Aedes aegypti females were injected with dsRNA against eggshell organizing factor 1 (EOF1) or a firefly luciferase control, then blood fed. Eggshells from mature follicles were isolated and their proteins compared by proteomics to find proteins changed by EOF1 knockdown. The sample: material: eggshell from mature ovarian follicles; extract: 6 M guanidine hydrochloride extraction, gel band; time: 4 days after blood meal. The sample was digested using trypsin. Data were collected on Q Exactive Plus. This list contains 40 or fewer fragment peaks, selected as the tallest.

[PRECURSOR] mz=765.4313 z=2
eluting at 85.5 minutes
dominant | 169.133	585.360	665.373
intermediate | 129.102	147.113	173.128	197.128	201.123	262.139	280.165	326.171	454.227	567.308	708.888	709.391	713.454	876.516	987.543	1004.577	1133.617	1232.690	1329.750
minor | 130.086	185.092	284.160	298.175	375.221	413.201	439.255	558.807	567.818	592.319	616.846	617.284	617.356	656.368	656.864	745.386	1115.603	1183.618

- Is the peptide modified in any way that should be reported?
  No modifications to list.

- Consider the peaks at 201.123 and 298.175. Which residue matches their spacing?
  Taking the difference yields 97.052, in agreement with proline (P), residue mass 97.053.

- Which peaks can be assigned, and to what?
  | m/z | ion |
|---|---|
| 129.102 | y1-18 |
| 130.086 | y1-17 |
| 147.113 | y1 |
| 169.133 | int PV-28 |
| 173.128 | a2 |
| 185.092 | int SP |
| 197.128 | int PV |
| 201.123 | b2 |
| 262.139 | y2 |
| 280.165 | b3-18 |
| 284.160 | int SPV |
| 298.175 | b3 |
| 326.171 | int PVE |
| 375.221 | y3 |
| 413.201 | int SPVE |
| 439.255 | int PLLD |
| 454.227 | int PVEQ |
| 567.308 | y9^2+ |
| 585.360 | y5 |
| 616.846 | y10^2+ |
| 656.368 | y11-18^2+ |
| 656.864 | y11-17^2+ |
| 665.373 | y11^2+ |
| 708.888 | y12^2+ |
| 709.391 | y12^2+ iso1 |
| 713.454 | y6 |
| 745.386 | int PVEQYK |
| 876.516 | y7 |
| 987.543 | y8-17 |
| 1004.577 | y8 |
| 1115.603 | y9-18 |
| 1133.617 | y9 |
| 1232.690 | y10 |
| 1329.750 | y11 |

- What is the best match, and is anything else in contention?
  * ISPVEQYKPLLDK (almost certain)

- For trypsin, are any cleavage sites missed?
  Zero.

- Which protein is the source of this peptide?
  Vitellogenin-A1 (VGA1, Q16927), residues 467 to 479; it is shared, with other genes numbering 1.